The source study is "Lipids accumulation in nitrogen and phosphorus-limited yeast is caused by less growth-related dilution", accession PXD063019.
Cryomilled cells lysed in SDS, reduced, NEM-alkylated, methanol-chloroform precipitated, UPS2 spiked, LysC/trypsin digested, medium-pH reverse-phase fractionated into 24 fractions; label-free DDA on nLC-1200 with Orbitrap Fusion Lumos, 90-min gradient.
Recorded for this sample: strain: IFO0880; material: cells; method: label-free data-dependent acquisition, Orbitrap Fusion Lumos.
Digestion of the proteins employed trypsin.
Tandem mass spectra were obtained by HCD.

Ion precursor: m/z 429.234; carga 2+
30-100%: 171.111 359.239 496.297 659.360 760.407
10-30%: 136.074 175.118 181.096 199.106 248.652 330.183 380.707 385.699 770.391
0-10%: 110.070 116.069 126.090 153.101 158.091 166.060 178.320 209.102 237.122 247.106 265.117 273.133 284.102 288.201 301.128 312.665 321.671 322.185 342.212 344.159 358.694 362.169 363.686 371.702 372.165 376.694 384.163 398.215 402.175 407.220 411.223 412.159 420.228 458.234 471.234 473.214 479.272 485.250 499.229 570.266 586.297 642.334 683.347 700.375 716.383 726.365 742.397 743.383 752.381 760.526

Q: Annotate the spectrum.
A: 175.12 [y1 +R], 288.20 [y2 +L], 359.24 [y3 +A], 496.30 [y4 +H], 248.65 [y4^2], 659.36 [y5 +Y], 330.18 [y5^2], 760.41 [y6 +T], 380.71 [y6^2], 199.11 [b2 +PT], 362.17 [b3 +Y], 499.23 [b4 +H], 570.27 [b5 +A], 683.35 [b6 +L], 158.09 [y1-NH3], 342.21 [y3-NH3], 479.27 [y4-NH3], 642.33 [y5-NH3], 321.67 [y5-NH3^2], 742.40 [y6-H2O], 743.38 [y6-NH3], 371.70 [y6-H2O^2], 181.10 [b2-H2O], 344.16 [b3-H2O], 171.11 [a2], 471.23 [a4], 420.23 [p-H2O^2], 209.10 [internal HA], 237.12 [internal TY-CO], 247.11 [internal TY-H2O], 265.12 [internal TY], 273.13 [internal YH-CO], 301.13 [internal YH], 322.19 [internal HAL], 372.17 [internal YHA], 384.16 [internal TYH-H2O], 402.18 [internal TYH], 473.21 [internal TYHA], 485.25 [internal YHAL], 110.07 [imm H], 136.07 [imm Y]

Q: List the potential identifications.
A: PTYHALR
Est. probability: 0.99

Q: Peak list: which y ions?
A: y1, y2, y3, y4, y5 and y6.

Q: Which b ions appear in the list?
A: b2, b3, b4, b5 and b6.

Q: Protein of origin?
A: Acetyl-CoA carboxylase (Rt10032_c06g2756, A0A511KED7, Rhodotorula toruloides), residues 2333 to 2339; the same sequence is also encoded elsewhere (other genes: 3).